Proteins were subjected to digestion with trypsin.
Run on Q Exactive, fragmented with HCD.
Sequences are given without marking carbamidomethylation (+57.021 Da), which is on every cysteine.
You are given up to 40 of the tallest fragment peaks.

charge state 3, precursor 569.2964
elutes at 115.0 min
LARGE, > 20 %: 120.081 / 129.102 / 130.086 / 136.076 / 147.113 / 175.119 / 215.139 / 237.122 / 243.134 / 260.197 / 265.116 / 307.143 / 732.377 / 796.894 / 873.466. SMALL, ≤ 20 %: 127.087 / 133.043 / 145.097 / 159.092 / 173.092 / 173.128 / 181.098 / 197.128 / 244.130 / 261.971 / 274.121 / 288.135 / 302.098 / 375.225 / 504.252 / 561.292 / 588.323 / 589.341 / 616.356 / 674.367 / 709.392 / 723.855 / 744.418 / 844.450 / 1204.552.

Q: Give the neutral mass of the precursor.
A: (m/z − 1.00728) × 3 = 1704.867 Da.

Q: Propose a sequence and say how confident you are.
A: IEKDRGDAFLADDLK - high, 99%

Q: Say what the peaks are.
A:
  129.102 y1-H2O+
  260.197 y2+
  147.113 y1+
  130.086 y1-NH3+
  120.081 immonium F
  215.139 a2+
  732.377 y13++
  243.134 b2+
  796.894 y14++
  504.252 y9++
  674.367 y6+
  561.292 y5+
  723.855 b13++
  244.130 int(KD)
  302.098 int(ADD)
  375.225 y3+